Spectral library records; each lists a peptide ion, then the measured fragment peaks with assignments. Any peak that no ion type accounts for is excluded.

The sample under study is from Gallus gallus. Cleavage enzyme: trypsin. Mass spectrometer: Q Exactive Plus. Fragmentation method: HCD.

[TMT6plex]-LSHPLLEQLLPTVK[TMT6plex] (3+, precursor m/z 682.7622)
101.07   5 (immonium Q)
171.11   5 (internal-PT-CO)
181.10   3 (internal-PT-H2O)
183.15   7 (internal-PL-CO)
199.11   5 (internal-PT)
211.14   7 (internal-PL)
230.17   23 (cleaved tag)
258.11   5 (internal-EQ)
284.17   9 (b3²⁺)
324.23   4 (internal-PLL)
332.70   12 (b4²⁺)
337.22   8 (y4²⁺)
343.25   3 (b1)
371.19   6 (internal-LEQ)
376.27   36 (y1)
389.24   42 (b5²⁺)
430.28   6 (b2)
445.78   35 (b6²⁺)
453.27   5 (internal-PLLE)
475.34   17 (y2)
510.31   58 (b7²⁺)
539.35   10 (a3)
549.33   7 (b3-H2O)
565.33   4 (b8-H2O²⁺)
567.34   51 (b3)
574.34   78 (b8²⁺)
576.39   14 (y3)
581.33   7 (internal-PLLEQ)
630.88   11 (b9²⁺)
655.44   3 (y4-H2O)
673.44   100 (y4)
749.49   4 (a5)
777.48   9 (b5)
786.52   16 (y5)
890.55   3 (b6)
899.60   5 (y6)
1019.60   8 (b7)
1260.75   3 (b9)
Estimated confidence: 99%

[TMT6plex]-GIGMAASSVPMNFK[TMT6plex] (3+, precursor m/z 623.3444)
120.08   55 (immonium F)
201.10   27 (internal-PM-CO)
229.10   21 (internal-PM)
230.17   100 (cleaved tag)
376.27   92 (y1)
433.24   17 (y5²⁺)
457.29   17 (b3)
523.34   22 (y2)
588.34   40 (b4)
637.38   54 (y3)
659.37   78 (b5)
730.41   28 (b6)
751.39   26 (y4-NH3)
768.42   21 (y4)
799.43   19 (b7-H2O)
817.44   17 (b7)
865.47   79 (y5)
886.46   51 (b8-H2O)
904.47   26 (b8)
1003.53   15 (b9)
Estimated confidence: 99%